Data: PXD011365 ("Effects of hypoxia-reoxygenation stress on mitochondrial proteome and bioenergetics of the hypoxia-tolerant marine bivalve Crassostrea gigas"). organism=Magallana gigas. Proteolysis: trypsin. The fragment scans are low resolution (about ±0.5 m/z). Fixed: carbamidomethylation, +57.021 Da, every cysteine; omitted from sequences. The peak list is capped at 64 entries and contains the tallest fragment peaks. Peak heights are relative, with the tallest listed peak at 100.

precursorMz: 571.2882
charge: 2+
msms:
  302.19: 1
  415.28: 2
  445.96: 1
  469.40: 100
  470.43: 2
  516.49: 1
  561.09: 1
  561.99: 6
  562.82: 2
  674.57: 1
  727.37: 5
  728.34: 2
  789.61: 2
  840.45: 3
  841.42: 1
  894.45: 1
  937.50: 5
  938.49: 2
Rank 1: GFPIGCYVTK [90%]
Mods: only the fixed ones | Elemental formula: C53H80N12O14S | Calculated monoisotopic mass: 1140.5638 Da | Intensity explained: 88% | Backbone bonds with an ion: 4 of 9 | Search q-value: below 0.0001 | Order not fixed by the main ion series: G1-F2, G5-V8, T9-K10
Peak assignments:
ion	m/z
b3	302.19
b4	415.28
y8(2+)	469.40
y6	727.37
y6 M+1	728.34
y7	840.45
y7 M+1	841.42
b8	894.45
y8	937.50
y8 M+1	938.49